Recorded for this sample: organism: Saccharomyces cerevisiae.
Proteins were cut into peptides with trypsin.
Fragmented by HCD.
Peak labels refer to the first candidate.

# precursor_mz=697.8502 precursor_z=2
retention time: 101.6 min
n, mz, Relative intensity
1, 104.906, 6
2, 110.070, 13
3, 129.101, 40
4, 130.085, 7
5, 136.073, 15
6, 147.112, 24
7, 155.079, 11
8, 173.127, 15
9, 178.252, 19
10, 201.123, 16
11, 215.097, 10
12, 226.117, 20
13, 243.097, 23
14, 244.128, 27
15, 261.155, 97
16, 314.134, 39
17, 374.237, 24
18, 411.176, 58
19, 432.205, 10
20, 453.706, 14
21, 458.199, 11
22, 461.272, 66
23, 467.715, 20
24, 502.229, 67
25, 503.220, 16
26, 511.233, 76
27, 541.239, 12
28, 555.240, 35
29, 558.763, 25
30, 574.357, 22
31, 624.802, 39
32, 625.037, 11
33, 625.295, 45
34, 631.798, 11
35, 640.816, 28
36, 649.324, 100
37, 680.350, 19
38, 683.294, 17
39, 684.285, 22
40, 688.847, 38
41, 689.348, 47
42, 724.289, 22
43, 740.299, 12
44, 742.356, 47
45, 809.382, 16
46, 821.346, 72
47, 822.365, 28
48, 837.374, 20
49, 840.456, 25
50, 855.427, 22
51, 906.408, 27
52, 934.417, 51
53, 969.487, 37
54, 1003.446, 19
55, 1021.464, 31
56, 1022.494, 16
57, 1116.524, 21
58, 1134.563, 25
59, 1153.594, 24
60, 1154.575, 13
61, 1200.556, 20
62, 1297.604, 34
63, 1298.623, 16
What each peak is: [(147.11, "y1 +K"), (261.16, "y2 +N"), (374.24, "y3 +I"), (461.27, "y4 +S"), (574.36, "y5 +I"), (840.46, "y7 +EH"), (649.32, "y12++"), (555.24, "b6"), (684.29, "b7 +E"), (821.35, "b8 +H"), (411.18, "b8++"), (934.42, "b9 +I"), (467.72, "b9++"), (1021.46, "b10 +S"), (511.23, "b10++"), (624.80, "b12++ +IN"), (129.10, "y1-H2O"), (130.09, "y1-NH3"), (244.13, "y2-NH3"), (640.82, "y12-NH3++"), (1003.45, "b10-H2O"), (502.23, "b10-H2O++"), (1116.52, "b11-H2O"), (558.76, "b11-H2O++"), (688.85, "precursor-H2O++"), (689.35, "precursor-NH3++"), (173.13, "internal IS-CO"), (201.12, "internal IS"), (110.07, "immonium H")]
Candidate: PPGTSDEHISINK
Conf.: 0.99
Theoretical neutral mass: 1393.6838 Da
Intensity explained: 62%
Bond coverage: 8 of 12
Residues whose order the peaks leave open: P2-D6